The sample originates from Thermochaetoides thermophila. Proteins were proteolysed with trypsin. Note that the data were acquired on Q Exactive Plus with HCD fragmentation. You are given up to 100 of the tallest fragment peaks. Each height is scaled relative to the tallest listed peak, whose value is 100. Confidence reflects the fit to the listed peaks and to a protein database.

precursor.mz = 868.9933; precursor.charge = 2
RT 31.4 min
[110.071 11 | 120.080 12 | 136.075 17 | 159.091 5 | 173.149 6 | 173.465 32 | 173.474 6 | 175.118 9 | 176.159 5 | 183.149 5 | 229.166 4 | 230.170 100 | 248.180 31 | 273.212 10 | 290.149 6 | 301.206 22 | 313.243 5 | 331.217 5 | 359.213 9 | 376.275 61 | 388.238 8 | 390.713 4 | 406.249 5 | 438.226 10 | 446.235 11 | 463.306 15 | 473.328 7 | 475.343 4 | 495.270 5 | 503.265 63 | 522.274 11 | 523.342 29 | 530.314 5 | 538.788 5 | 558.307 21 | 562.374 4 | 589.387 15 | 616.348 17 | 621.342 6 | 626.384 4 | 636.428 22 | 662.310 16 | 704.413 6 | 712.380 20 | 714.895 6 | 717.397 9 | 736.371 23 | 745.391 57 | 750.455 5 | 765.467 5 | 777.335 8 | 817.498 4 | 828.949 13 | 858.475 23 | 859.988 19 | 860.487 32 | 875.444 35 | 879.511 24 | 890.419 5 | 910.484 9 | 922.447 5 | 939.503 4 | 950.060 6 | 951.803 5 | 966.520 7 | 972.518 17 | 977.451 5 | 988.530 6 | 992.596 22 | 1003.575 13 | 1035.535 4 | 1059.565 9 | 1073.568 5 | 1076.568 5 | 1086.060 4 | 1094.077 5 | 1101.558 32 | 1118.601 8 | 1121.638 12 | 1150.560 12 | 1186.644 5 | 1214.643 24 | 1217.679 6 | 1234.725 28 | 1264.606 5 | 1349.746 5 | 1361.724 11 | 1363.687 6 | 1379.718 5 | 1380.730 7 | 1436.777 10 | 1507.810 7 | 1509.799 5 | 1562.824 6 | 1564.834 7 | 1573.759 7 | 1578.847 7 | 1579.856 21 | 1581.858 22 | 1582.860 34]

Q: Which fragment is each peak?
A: 376.275 [y1 +K[+229.1629]]; 523.342 [y2 +F]; 636.428 [y3 +L]; 765.467 [y4 +E]; 879.511 [y5 +N]; 992.596 [y6 +I]; 1121.638 [y7 +E]; 1234.725 [y8 +L]; 1349.746 [y9 +D]; 1436.777 [y10 +S]; 301.206 [b1 +[+229.1629]-A]; 388.238 [b2 +S]; 503.265 [b3 +D]; 616.348 [b4 +L]; 745.391 [b5 +E]; 858.475 [b6 +I]; 972.518 [b7 +N]; 1101.558 [b8 +E]; 1214.643 [b9 +L]; 1361.724 [b10 +F]; 273.212 [a1]; 717.397 [a5]; 1073.568 [a8]; 1186.644 [a9]; 859.988 [precursor-18^2]; 860.487 [precursor-17^2]; 120.080 [immonium F]; 230.170 [intact tag]

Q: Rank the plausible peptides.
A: [+229.1629]-ASDLEINELFK[+229.1629] (near certain, 99%)

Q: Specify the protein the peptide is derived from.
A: 26S proteasome regulatory subunit-like protein (CTHT_0005020, G0RY12, Chaetomium thermophilum), residues 112 to 122.

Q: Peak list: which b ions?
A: b1, b2, b3, b4, b5, b6, b7, b8, b9 and b10.

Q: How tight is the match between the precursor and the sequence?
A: The m/z calculates to 868.9954, so the error is -2.4 ppm.

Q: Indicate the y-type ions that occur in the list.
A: y1, y2, y3, y4, y5, y6, y7, y8, y9 and y10.